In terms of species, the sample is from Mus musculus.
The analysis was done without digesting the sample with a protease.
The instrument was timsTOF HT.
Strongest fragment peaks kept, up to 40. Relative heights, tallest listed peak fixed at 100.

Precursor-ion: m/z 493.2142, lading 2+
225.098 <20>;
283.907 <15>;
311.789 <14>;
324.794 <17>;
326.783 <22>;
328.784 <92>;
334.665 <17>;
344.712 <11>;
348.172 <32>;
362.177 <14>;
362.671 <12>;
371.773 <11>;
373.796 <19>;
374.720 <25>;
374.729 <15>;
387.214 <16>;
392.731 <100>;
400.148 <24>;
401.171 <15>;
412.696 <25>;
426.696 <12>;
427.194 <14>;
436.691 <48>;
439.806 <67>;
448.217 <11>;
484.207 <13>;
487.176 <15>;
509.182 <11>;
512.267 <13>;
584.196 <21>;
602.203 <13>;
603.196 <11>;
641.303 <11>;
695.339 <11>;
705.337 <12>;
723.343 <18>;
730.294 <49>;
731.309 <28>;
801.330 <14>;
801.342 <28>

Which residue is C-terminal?
It is aspartate (D).

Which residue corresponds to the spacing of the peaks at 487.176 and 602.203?
The separation is 115.027, consistent with aspartate (D) at residue mass 115.027.

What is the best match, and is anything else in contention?
* (ac)-AAAKDSHED	confident, 99%

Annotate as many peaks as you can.
362.177 → b7^2
400.148 → y3
401.171 → y7^2
426.696 → b8^2
436.691 → y8^2
484.207 → precursor-H2O^2
487.176 → y4
584.196 → y5-H2O
602.203 → y5
705.337 → b7-H2O
723.343 → b7
730.294 → y6
801.342 → y7

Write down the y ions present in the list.
y3, y4, y5, y6, y7 and y8.